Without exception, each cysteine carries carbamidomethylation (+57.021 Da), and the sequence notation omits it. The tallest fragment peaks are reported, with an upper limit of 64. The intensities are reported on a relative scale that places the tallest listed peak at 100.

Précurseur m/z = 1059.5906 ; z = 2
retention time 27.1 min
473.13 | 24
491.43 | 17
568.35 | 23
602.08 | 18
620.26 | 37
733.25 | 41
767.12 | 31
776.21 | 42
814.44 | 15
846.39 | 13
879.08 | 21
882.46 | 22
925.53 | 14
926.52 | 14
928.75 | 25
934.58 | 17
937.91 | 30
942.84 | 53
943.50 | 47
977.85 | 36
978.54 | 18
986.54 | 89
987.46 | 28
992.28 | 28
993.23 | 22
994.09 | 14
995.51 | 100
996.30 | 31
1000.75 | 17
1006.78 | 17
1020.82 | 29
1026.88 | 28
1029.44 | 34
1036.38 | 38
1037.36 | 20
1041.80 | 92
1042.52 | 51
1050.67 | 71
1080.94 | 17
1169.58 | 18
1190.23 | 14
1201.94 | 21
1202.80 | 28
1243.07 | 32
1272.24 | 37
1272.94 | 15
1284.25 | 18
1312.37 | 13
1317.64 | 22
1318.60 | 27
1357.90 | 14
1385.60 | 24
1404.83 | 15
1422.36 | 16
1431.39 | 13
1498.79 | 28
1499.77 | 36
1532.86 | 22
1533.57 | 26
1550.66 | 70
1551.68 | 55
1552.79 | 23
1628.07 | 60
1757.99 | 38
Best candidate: VQQLVPKRDHALLEEQSK (99%)
Mass error: +3.5 ppm
Share of listed intensity explained: 36%
Backbone bonds with an ion: 9 of 17
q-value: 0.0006
Species: Homo sapiens
Peak identities: 620.26 = y5, 733.25 = y6, 846.39 = y7, 1169.58 = y10, 1550.66 = y13, 568.35 = b5, 1385.60 = b12, 1498.79 = b13, 1628.07 = b14, 814.44 = b14^2, 879.08 = b15^2, 942.84 = b16^2, 986.54 = b17^2, 473.13 = y4-H2O, 602.08 = y5-H2O, 776.21 = y13^2 or b7-NH3, 1050.67 = prec-H2O^2, 1551.68 = y13 iso1

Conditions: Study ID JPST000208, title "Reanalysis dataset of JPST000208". The sample is from Homo sapiens. Conditions of this sample: material: cultured cells; health: colorectal cancer; mixed cell lines: SW480 (non-metastatic) and SW620 (metastatic). Proteolysis: trypsin. Data were collected on LTQ Orbitrap Velos. Low-resolution MS/MS; allow 0.5 m/z on fragment masses.